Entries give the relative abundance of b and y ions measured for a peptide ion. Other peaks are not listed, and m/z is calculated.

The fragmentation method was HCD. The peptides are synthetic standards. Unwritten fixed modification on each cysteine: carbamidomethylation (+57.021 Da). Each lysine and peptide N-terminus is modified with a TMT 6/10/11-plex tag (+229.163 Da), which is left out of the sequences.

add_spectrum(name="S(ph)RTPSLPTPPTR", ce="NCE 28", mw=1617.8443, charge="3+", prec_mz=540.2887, mz_array=[175.119,235.640,277.138,327.662,334.690,373.219,391.232,397.169,419.705,470.272,476.247,483.274,524.773,571.320,575.297,611.849,654.317,668.373,722.874,781.457,951.486,965.541], intensity_array=[33,21,10,28,62,4,7,4,13,52,76,12,8,11,29,8,4,100,6,6,6,21], annotation=["y(1)","y(4) 2+","b(2) 2+","b(3) 2+","y(6) 2+","y(3)","y(7) 2+","b(1)","b(5) 2+","y(4)","b(6) 2+","y(9) 2+","b(7) 2+","y(5)","b(8) 2+","y(11) 2+","b(3)","y(6)","b(11) 2+","y(7)","b(6)","y(9)"])

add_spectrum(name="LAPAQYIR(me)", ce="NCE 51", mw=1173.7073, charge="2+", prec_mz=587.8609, mz_array=[189.135,302.219,343.254,414.291,465.282,511.344,582.381,593.341,664.378,710.440,761.430,832.468], intensity_array=[82,4,71,100,3,7,27,1,2,9,3,2], annotation=["y(1)","y(2)","b(1)","b(2)","y(3)","b(3)","b(4)","y(4)","y(5)","b(5)","y(6)","y(7)"])

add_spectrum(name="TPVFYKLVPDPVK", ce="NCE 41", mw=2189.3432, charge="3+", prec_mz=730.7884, mz_array=[286.702,331.218,376.276,475.344,527.339,572.397,597.868,654.410,674.407,687.424,703.944,784.477,809.984,837.471,883.545,930.574,996.629], intensity_array=[3,44,41,5,7,100,22,19,6,3,9,18,6,3,3,2,1], annotation=["y(3) 2+","b(1)","y(1)","y(2)","b(3)","y(3)","b(6) 2+","b(7) 2+","b(4)","y(4)","b(8) 2+","y(5)","b(10) 2+","b(5)","y(6)","y(12) 2+","y(7)"])

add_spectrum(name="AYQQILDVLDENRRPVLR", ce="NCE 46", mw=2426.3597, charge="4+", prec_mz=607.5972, mz_array=[175.119,288.203,301.207,304.195,320.716,347.209,387.271,398.767,455.788,456.269,464.271,484.324,520.310,577.823,592.329,634.365,640.425,683.899,720.388,741.413,797.955,833.472,1061.583], intensity_array=[39,6,59,3,3,6,2,2,5,5,100,31,11,1,90,2,3,5,62,2,2,7,3], annotation=["y(1)","y(2)","b(1)","y(7) 3+","y(5) 2+","y(8) 3+","y(3)","y(6) 2+","y(7) 2+","y(11) 3+","b(2)","y(4)","y(8) 2+","y(9) 2+","b(3)","y(10) 2+","y(5)","y(11) 2+","b(4)","y(12) 2+","y(13) 2+","b(5)","b(7)"])

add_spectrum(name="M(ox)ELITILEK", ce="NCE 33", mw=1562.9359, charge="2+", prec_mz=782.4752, mz_array=[376.276,377.206,505.318,506.248,618.402,619.332,731.486,732.416,832.534,833.464,945.618,946.548,1058.702,1059.632,1187.745,1188.675], intensity_array=[66,18,40,25,62,25,43,30,100,17,47,14,29,13,25,11], annotation=["y(1)","b(1)","y(2)","b(2)","y(3)","b(3)","y(4)","b(4)","y(5)","b(5)","y(6)","b(6)","y(7)","b(7)","y(8)","b(8)"])

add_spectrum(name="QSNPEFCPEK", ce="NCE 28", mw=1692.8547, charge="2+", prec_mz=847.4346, mz_array=[358.229,376.276,445.261,559.304,568.286,602.371,656.357,762.402,785.399,909.470,932.468,1038.513,1092.498,1135.566,1249.608,1318.594,1336.641], intensity_array=[58,43,28,100,5,75,4,41,32,27,23,5,27,47,7,9,17], annotation=["b(1)","y(1)","b(2)","b(3)","y(7) 2+","y(3)","b(4)","y(4)","b(5)","y(5)","b(6)","y(6)","b(7)","y(7)","y(8)","b(9)","y(9)"])

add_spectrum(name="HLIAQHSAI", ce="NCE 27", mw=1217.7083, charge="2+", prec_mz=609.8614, mz_array=[290.171,367.229,396.750,427.230,465.280,480.313,508.796,544.314,555.289,593.397,626.326,664.434,792.493,852.494,929.552], intensity_array=[3,4,7,19,58,7,100,81,3,12,5,11,41,2,7], annotation=["y(3)","b(1)","b(5) 2+","y(4)","b(6) 2+","b(2)","b(7) 2+","b(8) 2+","y(5)","b(3)","y(6)","b(4)","b(5)","y(8)","b(6)"])

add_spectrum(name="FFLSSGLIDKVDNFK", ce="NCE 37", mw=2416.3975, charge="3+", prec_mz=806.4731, mz_array=[376.276,377.239,523.344,524.307,604.874,637.387,662.387,718.929,724.423,752.414,775.471,783.968,803.982,811.455,833.503,847.498,851.482,868.477,891.016,947.556,948.038,981.561,1021.090,1021.572,1094.645,1208.740,1209.672,1323.767,1436.851,1566.930,1693.989,1781.021], intensity_array=[27,53,16,46,100,96,14,10,20,28,5,20,10,9,11,14,18,19,78,21,25,17,35,32,29,8,36,8,4,1,2,3], annotation=["y(1)","b(1)","y(2)","b(2)","y(6) 2+","y(3)","y(7) 2+","y(8) 2+","b(4)","y(4)","y(9) 2+","b(10) 2+","y(10) 2+","b(5)","b(11) 2+","y(11) 2+","y(5)","b(6)","y(12) 2+","y(13) 2+","b(13) 2+","b(7)","y(14) 2+","b(14) 2+","b(8)","y(6)","b(9)","y(7)","y(8)","b(10)","y(11)","y(12)"])

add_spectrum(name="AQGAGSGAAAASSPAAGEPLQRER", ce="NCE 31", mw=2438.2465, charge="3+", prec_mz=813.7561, mz_array=[175.119,301.207,399.733,429.266,557.324,612.328,798.458,829.437,900.474,941.972,971.511,1006.001,1042.548,1070.031,1129.580,1133.075,1216.612,1223.649,1641.803], intensity_array=[38,25,100,12,12,38,12,12,25,25,12,38,12,38,12,50,25,12,12], annotation=["y(1)","b(1)","y(6) 2+","b(2)","b(4)","y(11) 2+","y(6)","b(8)","b(9)","y(20) 2+","b(10)","y(22) 2+","b(11)","y(23) 2+","b(12)","b(23) 2+","b(13)","y(11)","b(18)"])

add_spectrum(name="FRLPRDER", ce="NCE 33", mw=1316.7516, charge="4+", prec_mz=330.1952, mz_array=[175.119,224.786,267.173,288.148,300.531,304.162,314.514,323.716,336.675,338.873,372.242,377.239,393.217,419.188,572.327], intensity_array=[35,1,68,3,6,100,4,16,63,22,4,22,19,19,2], annotation=["y(1)","y(5) 3+","b(2) 2+","y(4) 2+","b(5) 3+","y(2)","y(7) 3+","b(3) 2+","y(5) 2+","b(6) 3+","b(4) 2+","b(1)","y(6) 2+","y(3)","b(7) 2+"])

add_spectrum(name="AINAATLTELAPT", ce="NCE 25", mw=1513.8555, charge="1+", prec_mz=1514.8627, mz_array=[414.291,528.334,599.371,670.409,771.456,884.540,985.588,1114.631,1227.715,1298.752,1395.804], intensity_array=[3,2,4,8,10,17,13,24,49,100,1], annotation=["b(2)","b(3)","b(4)","b(5)","b(6)","b(7)","b(8)","b(9)","b(10)","b(11)","b(12)"])

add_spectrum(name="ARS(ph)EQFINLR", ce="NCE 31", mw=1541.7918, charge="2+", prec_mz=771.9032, mz_array=[175.119,288.203,301.207,402.246,441.208,457.308,514.742,515.330,571.284,628.305,662.398,684.847,790.457,881.408,919.500,1141.560], intensity_array=[100,19,22,19,8,38,8,13,6,14,19,7,32,4,28,3], annotation=["y(1)","y(2)","b(1)","y(3)","b(5) 2+","b(2)","b(6) 2+","y(4)","b(7) 2+","b(8) 2+","y(5)","b(9) 2+","y(6)","b(5)","y(7)","b(7)"])

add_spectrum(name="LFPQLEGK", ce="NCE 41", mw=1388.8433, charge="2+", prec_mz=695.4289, mz_array=[343.254,376.276,433.297,450.771,490.323,562.340,587.375,675.424,715.434,803.482,828.518,900.535,957.561,1047.604], intensity_array=[100,12,44,4,52,26,1,24,12,9,6,72,6,21], annotation=["b(1)","y(1)","y(2)","y(6) 2+","b(2)","y(3)","b(3)","y(4)","b(4)","y(5)","b(5)","y(6)","b(6)","y(7)"])